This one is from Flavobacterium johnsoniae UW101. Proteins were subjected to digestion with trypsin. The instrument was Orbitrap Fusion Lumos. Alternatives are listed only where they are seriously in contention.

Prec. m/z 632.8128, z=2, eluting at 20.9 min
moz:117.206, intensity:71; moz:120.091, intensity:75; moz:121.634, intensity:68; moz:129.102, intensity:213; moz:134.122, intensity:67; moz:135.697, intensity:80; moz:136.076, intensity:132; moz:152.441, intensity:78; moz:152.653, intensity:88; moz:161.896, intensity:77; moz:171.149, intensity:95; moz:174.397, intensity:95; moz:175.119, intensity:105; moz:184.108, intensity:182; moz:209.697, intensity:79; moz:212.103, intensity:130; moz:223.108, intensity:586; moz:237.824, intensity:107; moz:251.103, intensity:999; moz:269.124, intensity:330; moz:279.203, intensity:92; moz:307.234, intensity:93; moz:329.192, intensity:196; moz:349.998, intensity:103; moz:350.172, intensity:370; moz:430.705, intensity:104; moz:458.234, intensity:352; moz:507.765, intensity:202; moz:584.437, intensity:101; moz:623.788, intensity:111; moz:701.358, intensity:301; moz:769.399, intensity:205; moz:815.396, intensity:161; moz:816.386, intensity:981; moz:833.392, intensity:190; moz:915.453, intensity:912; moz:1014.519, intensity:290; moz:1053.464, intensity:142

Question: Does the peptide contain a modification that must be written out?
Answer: Yes. On the peptide: deamidation on N5.

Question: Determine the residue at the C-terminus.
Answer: Arginine (R).

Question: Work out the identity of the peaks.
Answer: 136.076 imm(Y); 175.119 y1; 223.108 a2; 251.103 b2; 329.192 y3; 350.172 b3; 458.234 y4; 507.765 y9++; 701.358 y6; 816.386 y7; 915.453 y8; 1014.519 y9

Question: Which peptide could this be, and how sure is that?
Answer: SYVVN[Deamidated]KDEGPR [99%]

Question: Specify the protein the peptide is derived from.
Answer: acetyl-CoA C-acyltransferase (Fjoh_4755, A5FAL9), residues 211 to 221.

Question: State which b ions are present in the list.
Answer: b2 and b3.

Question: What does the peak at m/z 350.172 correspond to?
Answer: Ion: b3. m/z: 350.172. Corresponds to the first 3 residues (SYV), charge 1+.

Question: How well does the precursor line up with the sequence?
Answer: Theoretical m/z 632.8120; mass error +1.2 ppm.